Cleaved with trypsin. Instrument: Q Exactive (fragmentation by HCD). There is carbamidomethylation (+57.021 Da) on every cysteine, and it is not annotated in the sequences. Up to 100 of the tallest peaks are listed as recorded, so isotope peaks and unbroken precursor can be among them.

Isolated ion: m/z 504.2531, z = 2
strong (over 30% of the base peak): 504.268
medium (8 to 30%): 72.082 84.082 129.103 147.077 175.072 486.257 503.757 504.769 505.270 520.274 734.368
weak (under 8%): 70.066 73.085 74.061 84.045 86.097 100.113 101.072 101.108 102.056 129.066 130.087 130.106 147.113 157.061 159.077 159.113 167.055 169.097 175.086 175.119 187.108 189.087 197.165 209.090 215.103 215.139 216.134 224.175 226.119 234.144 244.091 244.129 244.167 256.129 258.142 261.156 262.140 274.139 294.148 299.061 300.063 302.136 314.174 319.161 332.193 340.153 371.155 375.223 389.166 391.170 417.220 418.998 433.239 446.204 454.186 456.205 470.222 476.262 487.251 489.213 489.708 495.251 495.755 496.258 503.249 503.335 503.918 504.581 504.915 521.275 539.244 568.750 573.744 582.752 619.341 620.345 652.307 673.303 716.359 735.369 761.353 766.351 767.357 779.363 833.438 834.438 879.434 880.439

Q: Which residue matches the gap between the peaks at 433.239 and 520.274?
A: Observed 87.035, residue mass 87.032, matched to serine (S).

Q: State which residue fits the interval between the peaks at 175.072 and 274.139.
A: With a residue mass of 99.068, valine (V) matches the gap of 99.067.

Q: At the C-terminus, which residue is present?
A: K, that is, lysine.

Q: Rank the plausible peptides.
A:
1. SSVDVSTANK (confident, 99%)

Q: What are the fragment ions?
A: 72.08 is imm. V; 73.09 is imm. V isotope; 74.06 is imm. T; 84.08 is imm. K-NH3; 101.11 is imm. K; 129.10 is y1-H2O; 130.09 is y1-NH3; 130.11 is y1-H2O isotope; 147.08 is a2; 147.11 is y1; 157.06 is b2-H2O; 159.11 is int. SV-CO; 169.10 is int. SV-H2O; 175.07 is b2; 187.11 is int. SV; 189.09 is int. ST; 215.10 is int. VD; 244.13 is y2-NH3; 256.13 is b3-H2O; 261.16 is y2; 274.14 is b3; 302.14 is int. SVD; 314.17 is int. VDV; 332.19 is y3; 371.16 is b4-H2O; 389.17 is b4; 417.22 is y8++; 433.24 is y4; 470.22 is b5-H2O; 495.25 is precursor-H2O++; 520.27 is y5; 521.28 is y5 isotope; 619.34 is y6; 620.35 is y6 isotope; 716.36 is y7-H2O; 734.37 is y7; 735.37 is y7 isotope; 833.44 is y8; 834.44 is y8 isotope

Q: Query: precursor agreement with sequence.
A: Against the calculated m/z of 504.2538, the error is -1.4 ppm.

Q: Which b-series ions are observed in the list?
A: b2, b3 and b4.